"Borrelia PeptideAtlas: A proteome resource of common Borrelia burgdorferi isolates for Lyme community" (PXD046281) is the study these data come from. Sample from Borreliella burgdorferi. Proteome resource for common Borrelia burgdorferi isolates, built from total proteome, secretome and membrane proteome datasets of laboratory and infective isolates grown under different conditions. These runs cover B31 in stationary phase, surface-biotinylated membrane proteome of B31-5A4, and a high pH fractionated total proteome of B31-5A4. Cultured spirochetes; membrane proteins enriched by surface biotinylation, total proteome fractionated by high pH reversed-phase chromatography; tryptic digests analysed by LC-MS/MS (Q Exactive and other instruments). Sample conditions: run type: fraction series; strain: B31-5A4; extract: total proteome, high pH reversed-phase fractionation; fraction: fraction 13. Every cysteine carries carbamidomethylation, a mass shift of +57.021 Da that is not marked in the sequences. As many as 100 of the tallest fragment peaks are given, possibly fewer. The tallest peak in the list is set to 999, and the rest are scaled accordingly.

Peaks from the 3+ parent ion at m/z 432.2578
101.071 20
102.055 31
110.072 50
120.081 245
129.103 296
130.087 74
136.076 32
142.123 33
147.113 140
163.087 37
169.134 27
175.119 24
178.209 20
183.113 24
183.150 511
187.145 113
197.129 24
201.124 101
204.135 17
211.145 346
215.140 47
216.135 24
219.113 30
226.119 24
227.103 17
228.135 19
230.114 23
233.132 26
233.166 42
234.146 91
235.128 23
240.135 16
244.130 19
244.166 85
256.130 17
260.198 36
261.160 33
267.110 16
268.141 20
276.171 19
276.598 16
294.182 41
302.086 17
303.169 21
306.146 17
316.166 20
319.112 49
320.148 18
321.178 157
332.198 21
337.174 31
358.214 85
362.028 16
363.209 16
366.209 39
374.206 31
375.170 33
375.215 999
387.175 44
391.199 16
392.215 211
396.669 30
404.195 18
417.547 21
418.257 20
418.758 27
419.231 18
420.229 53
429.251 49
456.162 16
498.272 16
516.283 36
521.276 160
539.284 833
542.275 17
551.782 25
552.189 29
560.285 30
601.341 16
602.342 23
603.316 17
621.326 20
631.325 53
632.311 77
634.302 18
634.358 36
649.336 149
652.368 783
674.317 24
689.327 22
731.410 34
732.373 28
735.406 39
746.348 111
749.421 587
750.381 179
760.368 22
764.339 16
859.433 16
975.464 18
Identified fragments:
m/z 102.055: y(1)-H3PO4
m/z 215.140: y(2)-H3PO4
m/z 358.214: b(3)
m/z 429.251: b(4)
m/z 521.276: y(4)-H2O
m/z 539.284: y(4)
m/z 634.358: y(5)-H2O
m/z 652.368: y(5)
Candidates, best first:
- MLLATIILILT[+79.9663] (95%)
Modifications: phosphorylation on T11
Molecular formula: C58H108N11O17PS
Precursor error: +10.2 ppm
Intensity explained: 24%